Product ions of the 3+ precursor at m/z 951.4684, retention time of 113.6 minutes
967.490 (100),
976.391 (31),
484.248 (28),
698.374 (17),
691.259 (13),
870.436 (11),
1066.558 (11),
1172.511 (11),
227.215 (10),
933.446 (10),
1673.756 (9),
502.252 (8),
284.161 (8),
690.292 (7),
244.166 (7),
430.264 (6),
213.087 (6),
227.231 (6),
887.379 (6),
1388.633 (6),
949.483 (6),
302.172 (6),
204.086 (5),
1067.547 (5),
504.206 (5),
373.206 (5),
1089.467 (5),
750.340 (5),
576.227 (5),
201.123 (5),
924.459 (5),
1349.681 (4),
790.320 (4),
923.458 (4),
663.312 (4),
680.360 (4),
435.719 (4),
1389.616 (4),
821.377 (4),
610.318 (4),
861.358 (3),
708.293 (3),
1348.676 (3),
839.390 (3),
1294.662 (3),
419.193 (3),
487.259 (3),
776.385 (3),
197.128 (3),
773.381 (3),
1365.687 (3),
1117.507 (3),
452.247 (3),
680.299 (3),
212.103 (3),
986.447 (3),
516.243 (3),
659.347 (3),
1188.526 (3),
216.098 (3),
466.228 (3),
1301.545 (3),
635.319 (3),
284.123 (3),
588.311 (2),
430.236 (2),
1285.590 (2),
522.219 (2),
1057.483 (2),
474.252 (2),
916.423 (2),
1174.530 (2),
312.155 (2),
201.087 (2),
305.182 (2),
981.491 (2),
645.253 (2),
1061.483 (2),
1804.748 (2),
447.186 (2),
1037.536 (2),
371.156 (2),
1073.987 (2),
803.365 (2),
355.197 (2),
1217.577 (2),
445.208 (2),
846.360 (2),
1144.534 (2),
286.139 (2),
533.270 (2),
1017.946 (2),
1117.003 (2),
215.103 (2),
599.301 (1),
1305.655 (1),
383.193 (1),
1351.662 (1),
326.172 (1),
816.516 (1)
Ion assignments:
305.18	y(3) +SAK
452.25	y(4) +F
610.32	y(6) +SA
773.38	y(7) +Y
870.44	y(8) +P
435.72	y(8)^2
967.49	y(9) +P
484.25	y(9)^2
1066.56	y(10) +V
1294.66	y(12) +DI
1365.69	y(13) +A
302.17	b(3) +TSL
373.21	b(4) +A
502.25	b(5) +E
599.30	b(6) +P
698.37	b(7) +V
924.46	b(9) +PE
981.49	b(10) +G
1144.53	b(11) +Y
1388.63	b(13) +ED
1673.76	b(16) +VAD
201.12	y(2)-NH3
949.48	y(9)-H2O
1348.68	y(13)-NH3
284.16	b(3)-H2O
355.20	b(4)-H2O
680.36	b(7)-H2O
474.25	a(5)
197.13	int PV
201.09	int AE
215.10	int DV
284.12	int PEG
286.14	int DVA
326.17	int EPV
383.19	int VPEG
419.19	int PYSA
445.21	int PPYS
447.19	int PEGY
516.24	int PPYSA
576.23	int PEGYE
663.31	int PPYSAF
691.26	int PEGYED
1349.68	y(13)-NH3 isotope
Plausible peptides:
1. TSLAEPVPEGYEDVADIVPPYSAFSAK (almost certain, 99%)
Modified residues: none; Precursor error: +1.1 ppm; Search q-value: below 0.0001; Protein: Glutamate carboxypeptidase 2 (naalad2, Q7ZUD9); Residues: 129-155; Stretches of unproven order: T1-L3, P8-E9, E12-D13, S22-A23, S25-K27

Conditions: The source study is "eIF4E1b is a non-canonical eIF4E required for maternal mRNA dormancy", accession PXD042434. The sample was sourced from Danio rerio. Protease used: trypsin. These are HCD spectra.